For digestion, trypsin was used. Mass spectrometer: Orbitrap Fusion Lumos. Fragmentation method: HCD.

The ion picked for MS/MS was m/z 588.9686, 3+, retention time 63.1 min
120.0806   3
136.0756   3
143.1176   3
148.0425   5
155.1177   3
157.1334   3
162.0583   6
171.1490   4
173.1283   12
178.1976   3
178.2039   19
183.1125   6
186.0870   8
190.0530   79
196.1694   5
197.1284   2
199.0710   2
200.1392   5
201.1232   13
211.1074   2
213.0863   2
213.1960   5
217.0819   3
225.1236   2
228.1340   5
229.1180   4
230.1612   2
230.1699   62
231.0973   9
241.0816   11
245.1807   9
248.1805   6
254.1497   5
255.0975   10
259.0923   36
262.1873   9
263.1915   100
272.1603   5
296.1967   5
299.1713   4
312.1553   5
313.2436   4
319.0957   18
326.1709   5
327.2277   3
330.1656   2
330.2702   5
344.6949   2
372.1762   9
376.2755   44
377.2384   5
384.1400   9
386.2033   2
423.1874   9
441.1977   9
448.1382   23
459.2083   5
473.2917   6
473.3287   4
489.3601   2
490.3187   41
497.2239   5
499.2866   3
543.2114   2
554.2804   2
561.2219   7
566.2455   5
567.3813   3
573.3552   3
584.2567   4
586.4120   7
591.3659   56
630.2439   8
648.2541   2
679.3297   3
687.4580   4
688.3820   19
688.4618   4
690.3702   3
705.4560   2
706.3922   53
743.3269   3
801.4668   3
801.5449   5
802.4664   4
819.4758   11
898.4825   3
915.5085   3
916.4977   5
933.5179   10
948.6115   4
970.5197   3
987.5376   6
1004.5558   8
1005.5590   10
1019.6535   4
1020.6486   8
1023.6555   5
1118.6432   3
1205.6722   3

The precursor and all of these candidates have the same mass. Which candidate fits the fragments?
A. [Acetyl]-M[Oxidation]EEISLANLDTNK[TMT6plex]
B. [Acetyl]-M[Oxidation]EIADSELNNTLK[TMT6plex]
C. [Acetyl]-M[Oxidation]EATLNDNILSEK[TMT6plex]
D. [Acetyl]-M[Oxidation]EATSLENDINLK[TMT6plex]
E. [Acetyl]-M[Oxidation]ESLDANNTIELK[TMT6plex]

[Acetyl]-M[Oxidation]EEISLANLDTNK[TMT6plex], candidate A. Count the b and y ions that match: 12 for A, 5 for B, 4 for C, 6 for D and 5 for E.

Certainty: 99%
Peak annotations:
a1	162.0583
internal-IS-28	173.1283
internal-IS-18	183.1125
internal-AN	186.0870
b1	190.0530
internal-DT-18	199.0710
internal-NL-28	200.1392
internal-IS	201.1232
internal-DT	217.0819
internal-NL	228.1340
internal-LD	229.1180
tag ion	230.1699
internal-EE-28	231.0973
internal-EE-18	241.0816
internal-SLA-18	254.1497
b2-64	255.0975
internal-EE	259.0923
internal-SLA	272.1603
internal-LAN	299.1713
internal-EIS-18	312.1553
b2	319.0957
internal-EIS	330.1656
y4-18^2+	344.6949
internal-EEI	372.1762
y1	376.2755
b3-64	384.1400
internal-SLAN	386.2033
b3	448.1382
internal-EEIS	459.2083
y2-17	473.2917
y2	490.3187
b4-64	497.2239
b4-18	543.2114
b4	561.2219
y3-18	573.3552
b5-64	584.2567
y3	591.3659
b5-18	630.2439
b5	648.2541
y4-18	688.3820
y4	706.3922
b6-18	743.3269
y5-18	801.4668
y5	819.4758
y6-18	915.5085
y6-17	916.4977
y6	933.5179
y7-17	987.5376
y7	1004.5558